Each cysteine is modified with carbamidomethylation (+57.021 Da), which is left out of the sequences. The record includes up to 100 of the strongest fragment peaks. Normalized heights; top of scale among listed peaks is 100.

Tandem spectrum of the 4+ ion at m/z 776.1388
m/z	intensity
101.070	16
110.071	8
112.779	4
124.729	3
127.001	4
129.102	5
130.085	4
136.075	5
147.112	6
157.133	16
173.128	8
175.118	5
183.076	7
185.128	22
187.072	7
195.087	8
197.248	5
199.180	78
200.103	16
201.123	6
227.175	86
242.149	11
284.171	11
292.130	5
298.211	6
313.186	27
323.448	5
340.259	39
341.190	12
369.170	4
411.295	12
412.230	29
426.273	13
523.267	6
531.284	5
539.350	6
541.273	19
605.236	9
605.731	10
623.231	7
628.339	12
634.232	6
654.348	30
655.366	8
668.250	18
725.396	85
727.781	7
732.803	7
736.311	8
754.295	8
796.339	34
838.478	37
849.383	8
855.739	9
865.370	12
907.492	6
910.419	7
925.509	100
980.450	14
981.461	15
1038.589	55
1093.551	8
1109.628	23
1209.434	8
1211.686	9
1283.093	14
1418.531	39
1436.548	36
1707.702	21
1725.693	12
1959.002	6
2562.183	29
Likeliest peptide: LLLAQPGCNGHLEDNDGSTALSIALEAGHK - near certain, 99%
Formula: C131H213N39O46S
Calculated monoisotopic mass: 3100.5248 Da
Precursor error: +0.4 ppm
Matched intensity: 64%
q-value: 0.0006
Precursor neutral mass: 3100.526 Da
What each peak is: 925.509 -> y9, 227.175 -> b2, 725.396 -> y7, 199.180 -> a2, 1038.589 -> y10, 340.259 -> b3, 838.478 -> y8, 654.348 -> y6, 412.230 -> y4, 313.186 -> LAQ internal, 1109.628 -> y11, 185.128 -> LA internal, 541.273 -> y5, 101.070 -> imm. Q, 157.133 -> LA-CO internal, 200.103 -> AQ internal, 426.273 -> LLAQ internal, 341.190 -> y3, 411.295 -> b4, 284.171 -> y2, 173.128 -> LS-CO internal, 110.071 -> imm. H, 195.087 -> GH internal, 623.231 -> PGCNGH internal, 907.492 -> y9-H2O, 298.211 -> LLA internal, 523.267 -> y5-H2O, 539.350 -> b5, 147.112 -> y1, 201.123 -> LS internal, 129.102 -> y1-H2O, 130.085 -> y1-NH3

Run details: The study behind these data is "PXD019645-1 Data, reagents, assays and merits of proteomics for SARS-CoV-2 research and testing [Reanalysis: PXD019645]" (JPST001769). Protein digestion was performed with trypsin. For these measurements the instrument was Orbitrap Fusion Lumos.